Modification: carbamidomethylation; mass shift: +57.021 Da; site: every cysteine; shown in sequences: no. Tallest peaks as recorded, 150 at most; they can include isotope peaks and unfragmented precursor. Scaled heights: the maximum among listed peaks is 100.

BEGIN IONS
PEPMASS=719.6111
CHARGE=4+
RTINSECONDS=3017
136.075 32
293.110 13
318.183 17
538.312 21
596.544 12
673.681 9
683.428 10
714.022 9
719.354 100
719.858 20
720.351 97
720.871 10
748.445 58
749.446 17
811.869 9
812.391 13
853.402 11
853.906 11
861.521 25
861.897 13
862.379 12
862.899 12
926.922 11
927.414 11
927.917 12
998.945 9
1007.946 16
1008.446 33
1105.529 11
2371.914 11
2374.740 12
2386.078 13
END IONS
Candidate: RPQGVPLIYETNSWEHGVFTGSCLK (prob. 90%)
Molecular formula: C129H195N35O38S
Theoretical neutral mass: 2874.4123 Da
Mass error: +1.0 ppm
Explained intensity: 41%
Cleavages seen: 7 of 24
Protein match: Phosphoenolpyruvate carboxykinase [GTP] (pck-2, O02286)
Taxon: Caenorhabditis elegans
Precursor neutral mass: 2874.415 Da
Peaks accounted for: 748.445 b7, 1008.446 y17++ isotope, 136.075 immonium Y, 861.521 b8, 538.312 b5, 749.446 b7 isotope, 318.183 b6++, 1007.946 y17++, 293.110 int. YE, 812.391 y7, 861.897 y15++, 1105.529 y10, 998.945 y17-H2O++

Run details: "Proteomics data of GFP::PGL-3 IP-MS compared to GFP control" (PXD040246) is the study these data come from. The sample is from Caenorhabditis elegans. The proteins had been digested by trypsin. Which instrument and fragmentation? Orbitrap Exploris 480 and HCD.